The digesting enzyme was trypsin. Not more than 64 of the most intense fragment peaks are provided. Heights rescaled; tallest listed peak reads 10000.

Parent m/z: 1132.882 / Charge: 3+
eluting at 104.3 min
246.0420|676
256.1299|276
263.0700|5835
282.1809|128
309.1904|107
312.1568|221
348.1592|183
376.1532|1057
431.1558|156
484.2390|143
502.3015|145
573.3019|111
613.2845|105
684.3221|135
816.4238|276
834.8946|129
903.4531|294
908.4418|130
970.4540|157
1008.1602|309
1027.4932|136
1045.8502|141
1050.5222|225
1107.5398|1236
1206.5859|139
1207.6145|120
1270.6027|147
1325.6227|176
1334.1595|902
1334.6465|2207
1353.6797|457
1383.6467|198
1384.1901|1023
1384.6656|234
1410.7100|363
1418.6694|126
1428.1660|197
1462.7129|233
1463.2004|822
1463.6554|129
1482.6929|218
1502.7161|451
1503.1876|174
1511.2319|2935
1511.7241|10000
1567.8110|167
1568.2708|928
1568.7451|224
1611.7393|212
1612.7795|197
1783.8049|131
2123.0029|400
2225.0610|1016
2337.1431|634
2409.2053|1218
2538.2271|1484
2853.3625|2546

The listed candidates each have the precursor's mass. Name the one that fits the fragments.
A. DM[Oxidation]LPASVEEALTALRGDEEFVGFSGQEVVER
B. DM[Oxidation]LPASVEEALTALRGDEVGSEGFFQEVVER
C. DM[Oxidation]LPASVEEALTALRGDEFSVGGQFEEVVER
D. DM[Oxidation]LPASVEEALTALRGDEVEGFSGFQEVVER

DM[Oxidation]LPASVEEALTALRGDEEFVGFSGQEVVER, listed as A. Matched ions (b and y): 21 for A, 16 for B, 16 for C and 17 for D.

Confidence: 99%
Peak assignments:
256.1299	internal PAS
263.0700	b2
282.1809	internal LPA
312.1568	b3-CH4SO
348.1592	a3
376.1532	b3
484.2390	internal PASVE
502.3015	y4
613.2845	internal PASVEE
816.4238	y7
903.4531	y8
970.4540	y17^2
1050.5222	y9
1107.5398	y10
1325.6227	y24-NH3^2
1334.1595	y24^2
1353.6797	y12
1383.6467	b26^2
1418.6694	y26-NH3^2
1462.7129	y27^2
1482.6929	y13
1502.7161	y28-NH3^2
1511.2319	y28^2
1511.7241	y28^2 M+1
1567.8110	y29^2
1611.7393	y14
1783.8049	y16
2225.0610	y20
2409.2053	y22
2538.2271	y23
2853.3625	y26